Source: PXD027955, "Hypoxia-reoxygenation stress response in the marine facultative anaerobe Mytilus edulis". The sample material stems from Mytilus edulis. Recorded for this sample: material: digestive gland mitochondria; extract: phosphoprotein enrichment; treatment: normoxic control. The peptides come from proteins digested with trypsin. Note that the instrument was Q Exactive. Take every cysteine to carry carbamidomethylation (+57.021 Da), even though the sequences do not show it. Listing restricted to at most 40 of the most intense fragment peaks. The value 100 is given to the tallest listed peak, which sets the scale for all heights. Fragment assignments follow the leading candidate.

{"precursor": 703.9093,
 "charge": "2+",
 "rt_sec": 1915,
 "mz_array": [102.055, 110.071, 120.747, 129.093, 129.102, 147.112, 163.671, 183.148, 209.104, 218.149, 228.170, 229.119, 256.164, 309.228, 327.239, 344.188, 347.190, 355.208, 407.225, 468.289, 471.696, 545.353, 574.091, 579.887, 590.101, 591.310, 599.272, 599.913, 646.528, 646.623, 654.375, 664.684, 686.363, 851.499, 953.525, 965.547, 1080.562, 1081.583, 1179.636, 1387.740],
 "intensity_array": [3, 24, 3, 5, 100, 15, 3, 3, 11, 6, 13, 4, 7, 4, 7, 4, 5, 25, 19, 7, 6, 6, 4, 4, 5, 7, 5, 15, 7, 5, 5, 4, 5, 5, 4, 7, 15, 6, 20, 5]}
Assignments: y1 +K = 147.11, y2 +A = 218.15, y3 +H = 355.21, y4 +I = 468.29, y8 = 851.50, y9 +N = 965.55, y10 +D = 1080.56, y11 +V = 1179.64, y12++ +K = 654.38, b2 +VK = 228.17, b3 +V = 327.24, y1-H2O = 129.10, b3-H2O = 309.23, immonium H = 110.07
Rank 1: VKVDNGNVIIHAK (prob. 99%)
Modifications: none
Theoretical neutral mass: 1405.8041 Da
Mass error: -0.1 ppm
Share of listed intensity explained: 62%
Bonds covered: 9 of 12
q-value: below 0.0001
Neutral mass: 1405.804 Da
Residues whose order the peaks leave open: G6-I9